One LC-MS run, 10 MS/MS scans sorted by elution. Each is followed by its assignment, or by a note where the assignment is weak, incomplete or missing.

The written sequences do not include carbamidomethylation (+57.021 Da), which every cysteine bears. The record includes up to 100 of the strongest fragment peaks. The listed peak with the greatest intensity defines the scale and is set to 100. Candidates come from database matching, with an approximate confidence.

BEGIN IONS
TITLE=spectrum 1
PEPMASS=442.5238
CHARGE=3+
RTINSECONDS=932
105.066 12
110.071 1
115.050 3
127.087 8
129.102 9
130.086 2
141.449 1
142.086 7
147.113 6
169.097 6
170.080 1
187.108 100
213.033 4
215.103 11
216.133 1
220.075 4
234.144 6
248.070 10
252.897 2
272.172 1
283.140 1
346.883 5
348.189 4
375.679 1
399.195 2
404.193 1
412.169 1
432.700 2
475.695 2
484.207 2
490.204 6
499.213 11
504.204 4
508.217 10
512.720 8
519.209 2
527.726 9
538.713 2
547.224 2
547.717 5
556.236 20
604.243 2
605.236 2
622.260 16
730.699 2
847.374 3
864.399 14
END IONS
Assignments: y1+ (147.113), y2+ (234.144), y3+ (348.189), y4+ (508.217), y5+ (622.260), y6+ (864.399), y6++ (432.700), y7++ (512.720), y8++ (556.236), b2+ (215.103), y1-H2O+ (129.102), y1-NH3+ (130.086), y2-H2O+ (216.133), y4-H2O+ (490.204), y5-H2O+ (604.243), y5-NH3+ (605.236), y6-NH3+ (847.374), y7-NH3++ (504.204), y8-H2O++ (547.224), y8-NH3++ (547.717), a2+ (187.108), int SC-CO (220.075), int SC (248.070)
Ranked matches:
  DVSCK[GG]NCNSK (0.99)
Formula: C49H84N18O21S2
Bond coverage: 8 of 9
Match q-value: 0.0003
Taxon: Mus musculus

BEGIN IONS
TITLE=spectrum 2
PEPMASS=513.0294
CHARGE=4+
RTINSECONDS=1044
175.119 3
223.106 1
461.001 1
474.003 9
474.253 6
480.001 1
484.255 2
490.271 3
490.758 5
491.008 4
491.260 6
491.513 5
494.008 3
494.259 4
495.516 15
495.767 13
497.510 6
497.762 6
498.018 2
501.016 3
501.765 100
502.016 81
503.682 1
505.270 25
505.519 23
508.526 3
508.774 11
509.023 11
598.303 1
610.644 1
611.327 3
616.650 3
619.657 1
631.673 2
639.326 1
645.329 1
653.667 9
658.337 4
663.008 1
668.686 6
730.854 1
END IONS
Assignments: nothing assigned
Ranked matches: no confident match

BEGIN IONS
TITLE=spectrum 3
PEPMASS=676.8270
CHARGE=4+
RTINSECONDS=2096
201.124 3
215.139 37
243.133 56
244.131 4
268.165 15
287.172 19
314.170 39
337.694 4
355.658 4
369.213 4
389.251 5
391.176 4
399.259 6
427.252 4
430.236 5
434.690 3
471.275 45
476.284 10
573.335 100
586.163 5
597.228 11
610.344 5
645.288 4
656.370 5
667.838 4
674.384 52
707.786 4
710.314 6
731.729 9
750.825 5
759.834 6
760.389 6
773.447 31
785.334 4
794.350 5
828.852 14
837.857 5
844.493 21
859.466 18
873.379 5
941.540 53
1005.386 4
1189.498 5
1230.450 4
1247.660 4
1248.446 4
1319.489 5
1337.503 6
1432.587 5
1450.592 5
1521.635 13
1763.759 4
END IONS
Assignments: y2+ (389.251), y3+ (476.284), y4+ (573.335), y4++ (287.172), y5+ (674.384), y5++ (337.694), y6+ (773.447), y7+ (844.493), y8+ (941.540), y8++ (471.275), b2+ (243.133), b3+ (314.170), b4+ (427.252), b8+ (873.379), b14++ (759.834), b17+ (1763.759), y5-H2O+ (656.370), b14-H2O++ (750.825), b15-H2O++ (794.350), b16-H2O++ (837.857), a2+ (215.139), a4+ (399.259), int VT (201.124), int PAV (268.165), int PAVT (369.213)
Ranked matches:
  LEAIEDDSGRETDSSSAPAVTPSK[GG]K (0.98)
Formula: C110H182N32O47
Bond coverage: 12 of 24
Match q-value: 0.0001
Taxon: Mus musculus

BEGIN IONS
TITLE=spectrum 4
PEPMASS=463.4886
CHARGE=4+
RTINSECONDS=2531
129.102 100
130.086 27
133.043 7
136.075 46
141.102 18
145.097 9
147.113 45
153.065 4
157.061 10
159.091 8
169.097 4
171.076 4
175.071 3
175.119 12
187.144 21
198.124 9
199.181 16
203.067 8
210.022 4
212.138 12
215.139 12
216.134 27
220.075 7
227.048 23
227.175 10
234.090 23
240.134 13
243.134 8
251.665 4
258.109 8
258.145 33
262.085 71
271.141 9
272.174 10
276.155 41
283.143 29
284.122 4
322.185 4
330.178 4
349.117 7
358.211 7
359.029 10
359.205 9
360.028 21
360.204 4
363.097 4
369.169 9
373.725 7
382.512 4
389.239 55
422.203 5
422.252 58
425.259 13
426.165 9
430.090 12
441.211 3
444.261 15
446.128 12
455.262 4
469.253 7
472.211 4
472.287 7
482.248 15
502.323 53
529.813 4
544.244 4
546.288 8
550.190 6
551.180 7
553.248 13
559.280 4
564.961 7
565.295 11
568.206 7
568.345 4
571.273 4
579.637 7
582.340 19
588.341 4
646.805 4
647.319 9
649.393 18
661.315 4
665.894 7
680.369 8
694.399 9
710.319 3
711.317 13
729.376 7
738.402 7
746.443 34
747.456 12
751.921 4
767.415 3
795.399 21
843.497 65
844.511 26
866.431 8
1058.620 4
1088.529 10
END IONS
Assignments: y1+ (147.113), y2+ (276.155), y3+ (389.239), y4+ (502.323), y4++ (251.665), y5+ (649.393), y6+ (746.443), y6++ (373.725), y7+ (843.497), y7++ (422.252), y9+ (1058.620), y9++ (529.813), y11++ (694.399), y12++ (751.921), b2+ (262.085), b3+ (349.117), b5+ (551.180), b9++ (553.248), b9+++ (369.169), y1-H2O+ (129.102), y1-NH3+ (130.086), y2-H2O+ (258.145), y14-H2O++ (866.431), b9-H2O++ (544.244), a2+ (234.090), int SD-CO (175.071), int SK-H2O (198.124), int LL-CO (199.181), int SD (203.067), int LE-CO (215.139), int SK (216.134), int LL (227.175), int LE (243.134), int SK[GG] (330.178), int PFL (358.211), int CSD (363.097), int PPFL (455.262), int PPFLL (568.345), immonium C(cam) (133.043)
Ranked matches:
  TCSDSK[GG]SKPPFLLEK (0.95)
Formula: C80H131N21O27S
Bond coverage: 12 of 14
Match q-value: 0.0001
Taxon: Mus musculus

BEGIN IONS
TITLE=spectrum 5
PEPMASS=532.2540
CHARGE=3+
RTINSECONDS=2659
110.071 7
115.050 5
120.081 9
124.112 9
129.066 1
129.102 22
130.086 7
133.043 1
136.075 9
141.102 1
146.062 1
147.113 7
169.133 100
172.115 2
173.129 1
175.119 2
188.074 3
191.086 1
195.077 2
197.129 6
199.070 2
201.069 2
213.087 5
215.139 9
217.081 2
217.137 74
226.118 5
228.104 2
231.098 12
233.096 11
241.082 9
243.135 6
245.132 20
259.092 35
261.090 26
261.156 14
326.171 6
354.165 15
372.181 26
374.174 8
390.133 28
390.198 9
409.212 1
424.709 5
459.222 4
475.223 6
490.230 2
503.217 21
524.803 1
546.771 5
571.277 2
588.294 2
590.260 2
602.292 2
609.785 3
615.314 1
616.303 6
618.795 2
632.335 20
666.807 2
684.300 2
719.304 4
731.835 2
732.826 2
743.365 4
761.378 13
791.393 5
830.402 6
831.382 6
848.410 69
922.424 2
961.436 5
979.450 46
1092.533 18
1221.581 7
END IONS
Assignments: y1+ (147.113), y2+ (261.156), y3+ (390.198), y4+ (632.335), y5+ (761.378), y6+ (848.410), y6++ (424.709), y7+ (979.450), y7++ (490.230), y8+ (1092.533), y8++ (546.771), y9+ (1221.581), b2+ (245.132), b3+ (374.174), b4+ (503.217), b5+ (616.303), y1-H2O+ (129.102), y1-NH3+ (130.086), y4-NH3+ (615.314), y5-H2O+ (743.365), y6-H2O+ (830.402), y6-NH3+ (831.382), y7-H2O+ (961.436), y9-H2O++ (602.292), y10-H2O++ (666.807), y11-NH3++ (732.826), a2+ (217.137), a4+ (475.223), int SE-H2O (199.070), int EI-CO (215.139), int SE (217.081), int EE-CO (231.098), int ME-CO (233.096), int EE-H2O (241.082), int EI (243.135), int EE (259.092), int ME (261.090), int MEE (390.133), int SEK[GG] (459.222), int MSEK[GG] (590.260)
Ranked matches:
  LMEEIMSEK[GG]ENK (0.99)
Formula: C65H111N17O25S2
Bond coverage: 10 of 11
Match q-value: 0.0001
Taxon: Mus musculus

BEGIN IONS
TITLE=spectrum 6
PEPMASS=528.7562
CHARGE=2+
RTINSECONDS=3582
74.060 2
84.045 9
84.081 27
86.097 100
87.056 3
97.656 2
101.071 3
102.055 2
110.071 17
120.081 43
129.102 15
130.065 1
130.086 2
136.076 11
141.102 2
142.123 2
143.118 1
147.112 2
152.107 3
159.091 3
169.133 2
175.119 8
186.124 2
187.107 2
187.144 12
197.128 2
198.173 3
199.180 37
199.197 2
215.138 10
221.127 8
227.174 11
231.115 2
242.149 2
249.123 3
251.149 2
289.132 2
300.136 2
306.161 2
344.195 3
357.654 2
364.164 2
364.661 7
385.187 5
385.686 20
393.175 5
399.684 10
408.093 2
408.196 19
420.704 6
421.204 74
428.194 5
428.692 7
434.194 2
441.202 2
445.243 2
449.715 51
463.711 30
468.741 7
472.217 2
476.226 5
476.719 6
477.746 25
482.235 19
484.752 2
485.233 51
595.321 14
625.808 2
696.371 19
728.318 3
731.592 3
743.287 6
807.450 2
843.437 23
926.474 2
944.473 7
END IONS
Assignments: nothing assigned
Ranked matches: none found

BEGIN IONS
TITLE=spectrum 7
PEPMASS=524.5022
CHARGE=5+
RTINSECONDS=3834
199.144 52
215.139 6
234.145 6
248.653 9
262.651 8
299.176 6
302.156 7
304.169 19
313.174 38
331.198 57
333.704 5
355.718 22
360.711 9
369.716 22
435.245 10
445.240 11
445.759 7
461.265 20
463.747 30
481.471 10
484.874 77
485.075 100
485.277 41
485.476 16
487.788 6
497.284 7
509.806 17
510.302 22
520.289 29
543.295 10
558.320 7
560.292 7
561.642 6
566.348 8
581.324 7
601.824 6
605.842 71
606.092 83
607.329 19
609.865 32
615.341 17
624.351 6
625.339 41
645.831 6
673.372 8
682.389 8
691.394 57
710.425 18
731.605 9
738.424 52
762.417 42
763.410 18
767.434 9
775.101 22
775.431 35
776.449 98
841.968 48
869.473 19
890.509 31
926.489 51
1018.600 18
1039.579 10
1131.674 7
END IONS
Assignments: y2+ (234.145), y3+ (331.198), y4+ (445.240), y5+ (558.320), y6+ (615.341), y7+ (762.417), y8+ (890.509), y8++ (445.759), y9+ (1018.600), y9++ (509.806), y10+ (1131.674), y10++ (566.348), y11++ (609.865), y12++ (691.394), y12+++ (461.265), y14++ (776.449), y15++ (841.968), y15+++ (561.642), y21+++ (775.101), y22^5 (484.874), b2+ (199.144), y12-H2O++ (682.389), y14-H2O++ (767.434), int IMG (302.156), int PGNRVT (625.339), y22^5 M+1 (485.075), y22^5 M+2 (485.277), y22^5 M+3 (485.476), y21+++ M+1 (775.431)
Ranked matches:
  VVPGNRVTIMGIYSIKKFGLNPSK (0.99)
Formula: C120H200N32O31S
Bond coverage: 15 of 23
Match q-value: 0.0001
Taxon: Mus musculus

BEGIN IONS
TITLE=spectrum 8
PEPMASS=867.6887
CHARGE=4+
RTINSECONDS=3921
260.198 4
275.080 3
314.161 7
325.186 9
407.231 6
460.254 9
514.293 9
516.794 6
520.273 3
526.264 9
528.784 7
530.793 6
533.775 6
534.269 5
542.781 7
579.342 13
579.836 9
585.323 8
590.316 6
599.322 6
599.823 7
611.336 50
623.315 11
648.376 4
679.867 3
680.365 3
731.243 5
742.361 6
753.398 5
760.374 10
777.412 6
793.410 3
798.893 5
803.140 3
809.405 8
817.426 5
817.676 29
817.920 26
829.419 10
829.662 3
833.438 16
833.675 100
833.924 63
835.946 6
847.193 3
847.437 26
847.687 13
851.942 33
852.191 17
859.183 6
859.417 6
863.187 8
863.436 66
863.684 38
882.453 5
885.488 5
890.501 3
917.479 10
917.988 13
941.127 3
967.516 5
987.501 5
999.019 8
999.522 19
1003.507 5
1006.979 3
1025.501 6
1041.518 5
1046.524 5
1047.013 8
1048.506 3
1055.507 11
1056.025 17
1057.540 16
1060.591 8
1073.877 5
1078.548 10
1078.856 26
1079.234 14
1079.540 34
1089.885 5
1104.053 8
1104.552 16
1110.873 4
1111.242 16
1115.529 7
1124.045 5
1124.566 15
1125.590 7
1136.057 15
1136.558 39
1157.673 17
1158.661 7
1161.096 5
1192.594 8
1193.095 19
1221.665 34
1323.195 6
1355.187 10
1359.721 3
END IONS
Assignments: y2+ (260.198), y3+ (407.231), y5+ (648.376), y6+ (777.412), y7+ (890.501), y10+ (1221.665), y10++ (611.336), y11++ (679.867), y12++ (753.398), y13++ (817.426), y15++ (917.479), y16++ (999.019), y18++ (1136.057), y19++ (1192.594), y27+++ (1078.548), b7+ (760.374), b10++ (542.781), b11++ (599.322), b18++ (1055.507), b19++ (1124.045), y10-CH4SO+ (1157.673), y15-CH4SO++ (885.488), y18-CH4SO++ (1104.053), b3-H2O+ (314.161), b7-H2O+ (742.361), b10-H2O++ (533.775), b10-NH3++ (534.269), b11-H2O++ (590.316), b18-NH3++ (1047.013), b19-NH3++ (1115.529), precursor-H2O++++ (863.187), precursor-NH3++++ (863.436), int PNI (325.186), int PENGK (526.264), int PPENGK (623.315), b11++ M+1 (599.823), y11++ M+1 (680.365), precursor-NH3++++ M+1 (863.684), y15++ M+1 (917.988), y16++ M+1 (999.522), y18-CH4SO++ M+1 (1104.552), y18++ M+1 (1136.558), y19++ M+1 (1193.095)
Ranked matches:
  HPPENGKPNILNCYVTQFHPPHIEIQM[Oxidation]LK (0.99)
Formula: C156H239N43O43S2
Bond coverage: 15 of 28
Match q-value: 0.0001
Taxon: Mus musculus

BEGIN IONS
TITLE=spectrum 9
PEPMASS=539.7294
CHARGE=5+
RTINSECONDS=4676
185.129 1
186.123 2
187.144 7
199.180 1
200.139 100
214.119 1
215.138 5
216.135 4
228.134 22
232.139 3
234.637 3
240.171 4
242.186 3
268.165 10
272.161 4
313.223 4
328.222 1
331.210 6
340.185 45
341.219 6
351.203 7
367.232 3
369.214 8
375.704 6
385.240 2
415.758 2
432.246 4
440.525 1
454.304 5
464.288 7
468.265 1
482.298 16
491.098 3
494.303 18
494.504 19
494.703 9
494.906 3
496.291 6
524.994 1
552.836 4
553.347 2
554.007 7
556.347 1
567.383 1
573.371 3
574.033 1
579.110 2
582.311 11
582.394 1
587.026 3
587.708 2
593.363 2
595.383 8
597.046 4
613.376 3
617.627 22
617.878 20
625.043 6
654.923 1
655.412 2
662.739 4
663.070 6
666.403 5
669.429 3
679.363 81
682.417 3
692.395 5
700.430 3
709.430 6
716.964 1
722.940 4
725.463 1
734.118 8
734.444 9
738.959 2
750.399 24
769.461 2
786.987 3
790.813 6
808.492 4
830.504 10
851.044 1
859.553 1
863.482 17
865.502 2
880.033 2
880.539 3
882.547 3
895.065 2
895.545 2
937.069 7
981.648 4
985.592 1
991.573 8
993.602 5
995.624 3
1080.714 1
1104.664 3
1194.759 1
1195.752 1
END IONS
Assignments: y2+ (232.139), y3+ (331.210), y4+ (468.265), y4++ (234.637), y6+ (582.311), y7+ (679.363), y7++ (340.185), y8+ (750.399), y8++ (375.704), y9+ (863.482), y9++ (432.246), y10+ (991.573), y10++ (496.291), y11+ (1104.664), y11++ (552.836), y13++ (666.403), y14++ (722.940), y14+++ (482.298), y15++ (786.987), y15+++ (524.994), y16++ (830.504), y16+++ (554.007), y17++ (880.033), y17+++ (587.026), y18++ (937.069), y18+++ (625.043), y19++ (993.602), y19+++ (662.739), y20+++ (700.430), y21+++ (734.118), y23+++ (790.813), y24^5 (494.303), b2+ (228.134), b7+ (709.430), b13++ (682.417), b7-NH3+ (692.395), a2+ (200.139), int LA (185.129), int NV-CO (186.123), int IT-CO (187.144), int NV (214.119), int IT (215.138), int SK (216.135), int KL (242.186), int IPG (268.165), int GIT (272.161), int KLA (313.223), int ITL (328.222), int LLN (341.219), int PGIT (369.214), int LNIL (454.304), int PGITLL (595.383), y24^5 M+1 (494.504), y24^5 M+2 (494.703), y24^5 M+3 (494.906), y19+++ M+1 (663.070), y17++ M+1 (880.539)
Ranked matches:
  NIPGITLLNVSKLNILKLAPGGHVGR (0.99)
Formula: C122H212N36O32
Bond coverage: 20 of 25
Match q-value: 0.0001
Taxon: Mus musculus

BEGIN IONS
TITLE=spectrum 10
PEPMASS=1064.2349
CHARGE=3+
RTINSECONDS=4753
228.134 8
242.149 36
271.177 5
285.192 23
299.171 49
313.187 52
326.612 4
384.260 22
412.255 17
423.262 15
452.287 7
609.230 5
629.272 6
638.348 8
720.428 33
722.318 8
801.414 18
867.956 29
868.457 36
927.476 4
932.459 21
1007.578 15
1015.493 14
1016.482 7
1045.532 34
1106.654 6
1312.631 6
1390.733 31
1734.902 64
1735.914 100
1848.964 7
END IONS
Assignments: y3+ (423.262), y6+ (720.428), y9+ (1007.578), y10+ (1106.654), y14+ (1734.902), y14++ (867.956), b3+ (242.149), b4+ (313.187), b5+ (412.255), a4+ (285.192), a5+ (384.260), int GAV (228.134), int IQG (299.171), int PLIQ (452.287), int PCEK[GG] (629.272), int PLIQGE (638.348), y14++ M+1 (868.457), y14+ M+1 (1735.914)
Ranked matches:
  AIGAVPLIQGEYMIPCEK[GG]VSSLPTVYLK (0.90)
Formula: C145H236N34O42S2
Bond coverage: 8 of 27
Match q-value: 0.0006

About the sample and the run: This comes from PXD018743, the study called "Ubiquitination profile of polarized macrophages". Biological source: Mus musculus. Sample conditions: material: macrophages; treatment: interleukin-4; extract: K-ε-GG ubiquitin remnant peptide enrichment. Cleavage enzyme: trypsin. Spectra were acquired by HCD fragmentation; the instrument was Q Exactive.